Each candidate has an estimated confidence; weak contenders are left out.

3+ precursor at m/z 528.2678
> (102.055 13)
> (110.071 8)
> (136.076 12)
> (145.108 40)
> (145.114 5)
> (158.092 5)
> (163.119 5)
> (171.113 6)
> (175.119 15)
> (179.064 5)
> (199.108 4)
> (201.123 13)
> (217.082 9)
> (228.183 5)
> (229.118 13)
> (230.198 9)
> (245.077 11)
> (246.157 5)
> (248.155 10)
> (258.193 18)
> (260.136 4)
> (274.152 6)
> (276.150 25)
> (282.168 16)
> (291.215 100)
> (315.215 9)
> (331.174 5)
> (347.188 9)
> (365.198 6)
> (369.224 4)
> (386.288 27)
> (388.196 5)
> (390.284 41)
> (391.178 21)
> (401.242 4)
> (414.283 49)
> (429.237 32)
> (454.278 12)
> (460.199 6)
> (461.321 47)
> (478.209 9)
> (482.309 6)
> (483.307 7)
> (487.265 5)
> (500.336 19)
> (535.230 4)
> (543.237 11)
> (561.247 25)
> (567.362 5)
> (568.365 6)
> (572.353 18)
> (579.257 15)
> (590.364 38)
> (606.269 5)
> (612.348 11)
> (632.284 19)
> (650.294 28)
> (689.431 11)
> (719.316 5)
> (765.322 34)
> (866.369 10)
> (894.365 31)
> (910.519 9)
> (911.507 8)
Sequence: [iTRAQ4plex]-MDSTAN[Deamidated]EVEAVK[iTRAQ4plex] (99%)
PTMs: an iTRAQ 4-plex tag on the N-terminus, deamidation on N6 and an iTRAQ 4-plex tag on K12; Precursor error: +1.0 ppm; Explained intensity: 61%; Bonds covered: 11 of 11; Taxon: Mus musculus; Order not shown by the fragments: none
Fragment annotation:
m/z 291.215: y1
m/z 390.284: y2
m/z 461.321: y3
m/z 590.364: y4
m/z 689.431: y5
m/z 276.150: b1
m/z 391.178: b2
m/z 478.209: b3
m/z 579.257: b4
m/z 650.294: b5
m/z 765.322: b6
m/z 894.365: b7
m/z 572.353: y4-H2O
m/z 460.199: b3-H2O
m/z 561.247: b4-H2O
m/z 632.284: b5-H2O
m/z 248.155: a1
m/z 866.369: a7
m/z 171.113: AV internal
m/z 201.123: EV-CO internal
m/z 217.082: N[Deamidated]E-CO internal
m/z 229.118: EV internal
m/z 245.077: N[Deamidated]E internal
m/z 102.055: E immonium
m/z 145.108: tag ion

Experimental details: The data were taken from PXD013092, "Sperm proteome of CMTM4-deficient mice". Source organism: Mus musculus. The sample: material: sperm; itraq mix: Cmtm4 knockout and wild type. Enzyme: trypsin. Source instrument: Q Exactive.